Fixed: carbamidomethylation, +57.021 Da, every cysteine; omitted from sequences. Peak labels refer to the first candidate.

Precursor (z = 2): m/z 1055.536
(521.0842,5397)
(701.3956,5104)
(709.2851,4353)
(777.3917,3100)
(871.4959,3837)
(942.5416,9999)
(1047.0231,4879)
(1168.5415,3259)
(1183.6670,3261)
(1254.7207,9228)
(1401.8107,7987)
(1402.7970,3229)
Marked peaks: 942.5416 y10, 1254.7207 y13, 1401.8107 y14, 701.3956 y7, 1047.0231 prec-NH3(2+), 709.2851 b8, 871.4959 y9, 1183.6670 y12, 1168.5415 b12
Call: DADAAAGHFAQIAAVGASPITR (fairly high)
PTMs: none | Elemental formula: C91H144N28O30 | Backbone bonds with an ion: 6 of 21 | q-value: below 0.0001 | Taxon: Caulobacter vibrioides | Observed mass: 2109.057 Da | Stretches of unproven order: D1-H8, Q11-I12, A14-V15, G16-R22

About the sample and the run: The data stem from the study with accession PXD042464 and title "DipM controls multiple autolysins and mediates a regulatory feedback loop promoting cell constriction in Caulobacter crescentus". Sample organism: Caulobacter vibrioides. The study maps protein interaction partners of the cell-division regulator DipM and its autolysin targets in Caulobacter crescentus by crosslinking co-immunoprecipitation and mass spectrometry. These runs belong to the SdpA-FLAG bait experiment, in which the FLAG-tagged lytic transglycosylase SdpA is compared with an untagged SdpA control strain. Sample conditions: strain: NA1000 derivative; material: cells; extract: anti-FLAG co-immunoprecipitation after formaldehyde crosslinking. Peptides were produced with trypsin as the protease. Mass spectrometer: Q Exactive Plus. Fragmentation method: HCD.